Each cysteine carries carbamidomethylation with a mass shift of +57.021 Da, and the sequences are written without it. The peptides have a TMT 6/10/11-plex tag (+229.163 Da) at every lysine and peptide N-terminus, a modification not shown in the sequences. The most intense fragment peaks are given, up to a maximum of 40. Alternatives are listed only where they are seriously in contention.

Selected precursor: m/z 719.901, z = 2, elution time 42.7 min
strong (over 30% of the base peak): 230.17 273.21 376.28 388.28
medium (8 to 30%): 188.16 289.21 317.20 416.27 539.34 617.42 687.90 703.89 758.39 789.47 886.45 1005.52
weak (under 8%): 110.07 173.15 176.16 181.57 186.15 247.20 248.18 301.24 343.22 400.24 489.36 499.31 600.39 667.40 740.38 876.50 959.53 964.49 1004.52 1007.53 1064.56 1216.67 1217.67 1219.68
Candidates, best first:
#1 SVM(+15.99)SGDQLK: very strong
Mods: oxidation on M3 | Elemental formula: C55[13C]8H109N13[15N]2O20S | Calculated mass: 1437.7903 Da | Share of listed intensity explained: 61% | Backbone bonds with an ion: 7 of 8 | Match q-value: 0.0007 | Protein: GTPase-activating protein and VPS9 domain-containing protein 1 (Gapvd1, Q6PAR5) | Location: 423-431 | Measured neutral mass: 1437.787 Da
Peaks accounted for: 376.28 = y1+; 489.36 = y2+; 617.42 = y3+; 789.47 = y5+; 876.50 = y6+; 317.20 = b1+; 416.27 = b2+; 600.39 = y3-NH3+; 959.53 = y7-CH4SO+; 1005.52 = y7-H2O+; 499.31 = b3-CH4SO+; 758.39 = b6-CH4SO+; 886.45 = b7-CH4SO+; 289.21 = a1+; 388.28 = a2+; 687.90 = prec-CH4SO++; 230.17 = intact tag

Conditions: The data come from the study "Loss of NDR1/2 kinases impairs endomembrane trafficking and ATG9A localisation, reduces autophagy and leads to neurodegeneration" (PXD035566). The analysed material came from Mus musculus. Sample conditions: strain: C57BL/6J background; material: hippocampus; time: postnatal day 20; extract: total proteome (phospho-enrichment flow-through), high-pH reversed-phase fraction; tmt mix: 5 control and 5 Ndr1/2 double knockout hippocampi; fraction: high-pH fraction 4. Digestion of the proteins employed trypsin. The measurements used Orbitrap Eclipse as the mass spectrometer and HCD for fragmentation.